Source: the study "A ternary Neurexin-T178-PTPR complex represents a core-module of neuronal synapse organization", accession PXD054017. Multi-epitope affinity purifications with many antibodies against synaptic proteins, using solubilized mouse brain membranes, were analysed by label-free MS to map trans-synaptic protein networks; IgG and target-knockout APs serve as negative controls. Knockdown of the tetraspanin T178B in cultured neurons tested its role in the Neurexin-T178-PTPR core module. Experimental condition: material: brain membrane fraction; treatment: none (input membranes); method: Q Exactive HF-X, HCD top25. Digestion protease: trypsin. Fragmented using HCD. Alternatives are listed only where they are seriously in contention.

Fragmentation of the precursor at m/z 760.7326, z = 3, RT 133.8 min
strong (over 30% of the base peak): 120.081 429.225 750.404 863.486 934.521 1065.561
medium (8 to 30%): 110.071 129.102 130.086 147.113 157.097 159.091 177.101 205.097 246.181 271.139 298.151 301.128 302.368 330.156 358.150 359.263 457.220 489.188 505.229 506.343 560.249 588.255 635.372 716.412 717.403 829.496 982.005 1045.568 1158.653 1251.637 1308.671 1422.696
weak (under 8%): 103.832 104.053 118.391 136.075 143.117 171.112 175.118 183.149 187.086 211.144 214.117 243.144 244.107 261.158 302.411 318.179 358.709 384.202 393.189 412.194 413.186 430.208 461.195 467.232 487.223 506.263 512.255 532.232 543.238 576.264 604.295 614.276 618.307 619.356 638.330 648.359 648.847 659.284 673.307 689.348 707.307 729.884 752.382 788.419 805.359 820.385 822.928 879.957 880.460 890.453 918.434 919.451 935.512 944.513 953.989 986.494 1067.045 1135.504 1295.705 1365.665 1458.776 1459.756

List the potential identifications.
FGLGFNSVYHITDIPIIMSR - 99%

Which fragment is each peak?
Imm-M 104.053
Imm-H 110.071
Imm-F 120.081
Imm-Y 136.075
y1 175.118
a2 177.101
b2-H2O 187.086
b2 205.097
b3 318.179
y6++ 358.709
y3 393.189
int. SVYH 487.223
y4 506.263
b11++ 618.307
y5 619.356
y11++ 648.359
y6 716.412
y6 iso1 717.403
y12++ 729.884
y14++ 822.928
y7 829.496
y15++ 879.957
y15++ iso1 880.460
b17-H2O++ 935.512
y8 944.513
y17++ 982.005
y9 1045.568
y19++ 1067.045
y10 1158.653
y11 1295.705
y12 1458.776
y12 iso1 1459.756